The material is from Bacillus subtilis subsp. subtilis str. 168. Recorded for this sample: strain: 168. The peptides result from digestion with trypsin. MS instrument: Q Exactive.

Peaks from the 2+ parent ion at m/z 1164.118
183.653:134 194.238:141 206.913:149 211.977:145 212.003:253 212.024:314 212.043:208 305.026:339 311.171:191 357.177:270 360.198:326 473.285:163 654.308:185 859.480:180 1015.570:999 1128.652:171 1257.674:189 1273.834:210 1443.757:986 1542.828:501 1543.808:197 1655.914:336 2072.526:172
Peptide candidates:
* EAGVVSEIVADEIGVAAMLLGAGR	highly likely, 90%
PTMs: none
Molecular formula: C100H171N27O34S
Monoisotopic mass: 2326.2202 Da
Matched intensity: 61%
Source protein: Pyrimidine-nucleoside phosphorylase (pdp, P39142)
Position in protein: 342-365
Species: Bacillus subtilis
Measured neutral mass: 2326.221 Da
Residues the ladder does not order: E1-V4, V5-E7, A10-E12, G14-V15, A16-L19, G21-R24
Peak labels:
y4 360.198
y5 473.285
y9 859.480
y11 1015.570
y12 1128.652
y15 1443.757
y16 1542.828
y17 1655.914
b4 357.177
b7-H2O 654.308